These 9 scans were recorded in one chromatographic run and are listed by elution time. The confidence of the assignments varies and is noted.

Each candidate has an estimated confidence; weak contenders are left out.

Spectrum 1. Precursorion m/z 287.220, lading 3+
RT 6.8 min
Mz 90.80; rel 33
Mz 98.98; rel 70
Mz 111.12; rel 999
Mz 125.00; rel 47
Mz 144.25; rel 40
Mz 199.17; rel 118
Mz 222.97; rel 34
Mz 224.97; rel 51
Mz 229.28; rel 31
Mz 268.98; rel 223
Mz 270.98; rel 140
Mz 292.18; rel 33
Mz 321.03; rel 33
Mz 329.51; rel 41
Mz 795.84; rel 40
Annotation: none made
Peptide: unassigned

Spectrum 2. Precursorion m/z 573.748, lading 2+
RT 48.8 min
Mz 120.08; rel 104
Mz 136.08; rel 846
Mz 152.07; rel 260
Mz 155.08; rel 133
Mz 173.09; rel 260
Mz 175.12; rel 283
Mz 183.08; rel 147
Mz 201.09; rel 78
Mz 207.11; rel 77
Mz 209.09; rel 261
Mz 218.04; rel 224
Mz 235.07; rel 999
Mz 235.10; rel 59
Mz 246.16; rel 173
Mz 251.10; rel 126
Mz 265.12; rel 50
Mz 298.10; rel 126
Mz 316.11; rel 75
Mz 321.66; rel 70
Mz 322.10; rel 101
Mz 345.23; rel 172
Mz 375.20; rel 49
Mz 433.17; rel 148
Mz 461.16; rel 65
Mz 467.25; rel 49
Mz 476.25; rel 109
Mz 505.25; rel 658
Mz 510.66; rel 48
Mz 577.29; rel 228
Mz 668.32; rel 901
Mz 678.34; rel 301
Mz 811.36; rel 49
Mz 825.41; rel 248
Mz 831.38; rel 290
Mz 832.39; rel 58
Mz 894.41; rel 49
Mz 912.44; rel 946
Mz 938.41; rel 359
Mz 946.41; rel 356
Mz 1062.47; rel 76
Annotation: none made
Peptide: unassigned

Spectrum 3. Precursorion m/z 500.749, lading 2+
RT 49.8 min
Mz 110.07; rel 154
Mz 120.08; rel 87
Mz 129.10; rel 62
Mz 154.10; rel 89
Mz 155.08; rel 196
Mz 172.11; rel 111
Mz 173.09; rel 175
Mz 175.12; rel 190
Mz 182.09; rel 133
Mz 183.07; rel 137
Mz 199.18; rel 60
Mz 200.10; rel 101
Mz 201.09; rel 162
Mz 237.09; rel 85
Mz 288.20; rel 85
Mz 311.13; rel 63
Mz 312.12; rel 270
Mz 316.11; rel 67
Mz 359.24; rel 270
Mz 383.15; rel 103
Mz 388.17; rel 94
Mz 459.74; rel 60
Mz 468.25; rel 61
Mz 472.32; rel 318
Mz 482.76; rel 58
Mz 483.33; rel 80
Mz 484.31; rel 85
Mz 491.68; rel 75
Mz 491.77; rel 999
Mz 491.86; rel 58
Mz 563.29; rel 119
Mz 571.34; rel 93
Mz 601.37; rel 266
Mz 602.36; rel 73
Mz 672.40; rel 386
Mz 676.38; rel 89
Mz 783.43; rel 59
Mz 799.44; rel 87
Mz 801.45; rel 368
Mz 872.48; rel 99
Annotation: none made
Peptide: not identified
Several fragments fit a peptide of similar m/z: QAEAELALR, 2+, precursor 500.77. Ions: 175.12 [y1]; 200.10 [b2]; 288.20 [y2]; 359.24 [y3]; 472.32 [y4]; 601.37 [y5]; 672.40 [y6]; 801.45 [y7]; 872.48 [y8]

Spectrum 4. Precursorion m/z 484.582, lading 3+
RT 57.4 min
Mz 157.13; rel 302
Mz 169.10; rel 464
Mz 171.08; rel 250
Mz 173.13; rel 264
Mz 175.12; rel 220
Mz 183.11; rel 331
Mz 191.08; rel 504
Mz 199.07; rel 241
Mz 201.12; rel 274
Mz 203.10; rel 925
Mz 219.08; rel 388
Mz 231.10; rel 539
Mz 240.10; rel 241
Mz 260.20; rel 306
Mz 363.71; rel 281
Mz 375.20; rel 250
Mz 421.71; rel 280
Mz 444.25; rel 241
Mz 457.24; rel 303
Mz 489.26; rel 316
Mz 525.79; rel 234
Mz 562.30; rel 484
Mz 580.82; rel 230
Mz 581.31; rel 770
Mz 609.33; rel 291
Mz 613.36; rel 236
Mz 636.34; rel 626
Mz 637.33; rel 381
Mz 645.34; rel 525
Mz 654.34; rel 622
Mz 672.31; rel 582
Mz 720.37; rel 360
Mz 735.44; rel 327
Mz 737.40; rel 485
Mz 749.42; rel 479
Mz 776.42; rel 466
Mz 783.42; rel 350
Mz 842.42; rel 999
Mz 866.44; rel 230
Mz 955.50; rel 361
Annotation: 201.12 [y2-NH3]; 525.79 [y9(2+)]; 580.82 [y10-H2O(2+)]; 581.31 [y10-NH3(2+)]; 645.34 [y11-H2O(2+)]; 654.34 [y11(2+)]; 735.44 [y6]
Peptide: GSEQESVKEFLAK
Confidence: 0.65
Alternatives: anything else 0.35

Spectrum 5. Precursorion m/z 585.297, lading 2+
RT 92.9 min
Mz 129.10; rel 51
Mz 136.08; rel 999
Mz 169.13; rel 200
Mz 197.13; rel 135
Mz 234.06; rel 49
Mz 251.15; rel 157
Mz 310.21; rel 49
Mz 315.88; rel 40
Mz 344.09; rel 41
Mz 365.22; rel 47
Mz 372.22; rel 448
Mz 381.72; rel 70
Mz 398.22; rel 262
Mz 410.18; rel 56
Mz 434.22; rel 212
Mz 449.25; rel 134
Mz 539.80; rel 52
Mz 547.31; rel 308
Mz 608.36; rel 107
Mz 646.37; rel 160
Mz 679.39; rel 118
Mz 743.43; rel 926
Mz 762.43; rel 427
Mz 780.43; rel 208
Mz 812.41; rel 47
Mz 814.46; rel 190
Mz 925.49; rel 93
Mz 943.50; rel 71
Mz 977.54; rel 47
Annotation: none made
Peptide: none found

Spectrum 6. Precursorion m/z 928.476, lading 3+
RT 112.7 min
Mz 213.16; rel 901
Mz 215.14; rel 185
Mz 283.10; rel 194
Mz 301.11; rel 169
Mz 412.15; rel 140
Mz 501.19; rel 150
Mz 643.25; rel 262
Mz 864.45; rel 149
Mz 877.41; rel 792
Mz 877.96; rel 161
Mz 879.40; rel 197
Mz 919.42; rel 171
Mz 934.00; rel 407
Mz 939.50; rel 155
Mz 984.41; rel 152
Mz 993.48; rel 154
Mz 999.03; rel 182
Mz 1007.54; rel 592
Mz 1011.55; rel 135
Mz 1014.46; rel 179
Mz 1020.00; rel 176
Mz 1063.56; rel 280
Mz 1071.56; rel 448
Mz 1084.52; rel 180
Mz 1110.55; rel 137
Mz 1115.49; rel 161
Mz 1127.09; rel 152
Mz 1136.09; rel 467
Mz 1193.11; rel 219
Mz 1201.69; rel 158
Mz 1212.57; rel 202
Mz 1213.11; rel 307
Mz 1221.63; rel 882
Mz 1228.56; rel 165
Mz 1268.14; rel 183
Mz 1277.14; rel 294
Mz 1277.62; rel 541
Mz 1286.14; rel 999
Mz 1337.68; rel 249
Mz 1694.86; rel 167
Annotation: none made
Peptide: no reliable match

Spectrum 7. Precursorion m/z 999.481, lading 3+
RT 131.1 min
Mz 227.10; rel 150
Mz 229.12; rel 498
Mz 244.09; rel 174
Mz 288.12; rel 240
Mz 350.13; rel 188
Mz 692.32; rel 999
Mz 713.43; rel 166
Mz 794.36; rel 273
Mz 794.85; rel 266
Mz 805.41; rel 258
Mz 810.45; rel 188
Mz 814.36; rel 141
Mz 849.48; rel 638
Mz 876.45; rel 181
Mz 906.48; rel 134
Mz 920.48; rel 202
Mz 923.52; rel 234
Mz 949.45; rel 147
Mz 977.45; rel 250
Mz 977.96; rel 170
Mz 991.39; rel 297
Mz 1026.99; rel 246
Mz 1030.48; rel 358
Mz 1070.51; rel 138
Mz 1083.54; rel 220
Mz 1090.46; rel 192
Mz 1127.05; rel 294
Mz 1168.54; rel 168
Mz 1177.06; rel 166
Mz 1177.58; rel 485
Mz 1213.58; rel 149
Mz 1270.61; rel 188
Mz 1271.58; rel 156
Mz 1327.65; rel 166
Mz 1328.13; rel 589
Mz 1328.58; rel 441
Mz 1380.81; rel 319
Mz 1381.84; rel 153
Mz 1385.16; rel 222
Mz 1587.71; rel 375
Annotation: none made
Peptide: not identified

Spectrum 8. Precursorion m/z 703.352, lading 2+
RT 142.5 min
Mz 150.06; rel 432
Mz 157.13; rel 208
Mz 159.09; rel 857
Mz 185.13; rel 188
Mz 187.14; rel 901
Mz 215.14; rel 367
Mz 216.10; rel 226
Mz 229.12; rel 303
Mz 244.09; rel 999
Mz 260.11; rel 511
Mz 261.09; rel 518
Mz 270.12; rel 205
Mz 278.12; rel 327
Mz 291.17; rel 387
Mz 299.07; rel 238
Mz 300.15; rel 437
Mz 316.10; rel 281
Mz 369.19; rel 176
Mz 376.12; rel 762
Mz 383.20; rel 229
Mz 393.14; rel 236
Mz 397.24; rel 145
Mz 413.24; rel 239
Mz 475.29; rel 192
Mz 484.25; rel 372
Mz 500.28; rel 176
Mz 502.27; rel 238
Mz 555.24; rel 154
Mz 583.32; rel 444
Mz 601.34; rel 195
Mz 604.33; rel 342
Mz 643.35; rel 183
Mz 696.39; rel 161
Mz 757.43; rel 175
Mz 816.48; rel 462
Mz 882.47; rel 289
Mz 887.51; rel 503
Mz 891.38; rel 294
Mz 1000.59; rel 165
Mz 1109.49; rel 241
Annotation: none made
Peptide: no peptide assigned

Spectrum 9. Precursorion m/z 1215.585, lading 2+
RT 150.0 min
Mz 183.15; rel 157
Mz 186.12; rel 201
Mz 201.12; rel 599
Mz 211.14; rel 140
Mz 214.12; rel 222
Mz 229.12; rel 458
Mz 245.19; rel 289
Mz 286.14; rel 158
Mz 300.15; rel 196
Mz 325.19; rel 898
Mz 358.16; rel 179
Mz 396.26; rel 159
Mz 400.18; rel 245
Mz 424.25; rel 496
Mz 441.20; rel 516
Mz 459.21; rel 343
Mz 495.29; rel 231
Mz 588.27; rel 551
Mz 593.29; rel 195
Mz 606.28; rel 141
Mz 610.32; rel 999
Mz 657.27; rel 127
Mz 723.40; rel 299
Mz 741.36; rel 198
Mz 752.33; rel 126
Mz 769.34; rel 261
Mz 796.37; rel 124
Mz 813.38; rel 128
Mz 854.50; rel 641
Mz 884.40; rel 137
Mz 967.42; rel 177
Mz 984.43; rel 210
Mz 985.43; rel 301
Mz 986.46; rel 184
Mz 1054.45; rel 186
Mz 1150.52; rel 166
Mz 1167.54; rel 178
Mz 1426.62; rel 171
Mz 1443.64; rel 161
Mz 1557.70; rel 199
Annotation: none made
Peptide: unidentified

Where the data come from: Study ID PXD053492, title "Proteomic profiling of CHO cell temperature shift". Biological source: Cricetulus griseus. The sample: strain: CHO-K1 (monoclonal antibody producing); material: cells; medium: SFM-II; treatment: temperature shift to 31 °C. Digestion of the proteins employed trypsin. Instrument: Orbitrap Eclipse (fragmentation by HCD).